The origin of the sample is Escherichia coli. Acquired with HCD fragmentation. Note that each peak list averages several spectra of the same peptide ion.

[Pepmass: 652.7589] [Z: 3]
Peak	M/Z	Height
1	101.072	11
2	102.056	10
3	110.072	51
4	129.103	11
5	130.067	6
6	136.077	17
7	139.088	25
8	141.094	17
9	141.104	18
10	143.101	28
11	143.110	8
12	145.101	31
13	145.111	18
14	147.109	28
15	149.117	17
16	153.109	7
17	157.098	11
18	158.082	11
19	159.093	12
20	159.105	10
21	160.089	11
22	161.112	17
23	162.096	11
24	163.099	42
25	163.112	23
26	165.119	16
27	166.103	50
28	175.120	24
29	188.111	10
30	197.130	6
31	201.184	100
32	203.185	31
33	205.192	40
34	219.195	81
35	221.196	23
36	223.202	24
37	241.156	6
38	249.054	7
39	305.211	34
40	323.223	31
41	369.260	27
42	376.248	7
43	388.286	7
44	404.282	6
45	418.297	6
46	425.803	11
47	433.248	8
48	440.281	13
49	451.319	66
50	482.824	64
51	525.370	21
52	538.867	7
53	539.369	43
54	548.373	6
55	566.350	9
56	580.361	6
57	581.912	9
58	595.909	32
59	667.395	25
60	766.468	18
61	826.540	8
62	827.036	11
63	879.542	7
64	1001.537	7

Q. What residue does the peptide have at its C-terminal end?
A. Lysine, i.e. K.

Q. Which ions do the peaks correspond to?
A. 305.211 tag ion | 369.260 b1^2+ | 425.803 b2^2+ | 440.281 y5^2+ | 451.319 y1 | 482.824 b3^2+ | 539.369 b4^2+ | 566.350 y2 | 595.909 b5^2+ | 667.395 y3 | 766.468 y4 | 879.542 y5

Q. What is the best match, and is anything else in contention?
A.
- [+304.2054]-K[+304.2054]LNLLVTDK[+304.2054] 0.99

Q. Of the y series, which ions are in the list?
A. y1, y2, y3, y4 and y5.

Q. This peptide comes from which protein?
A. Glutamine--tRNA ligase (glnS, P00962), residues 273 to 281.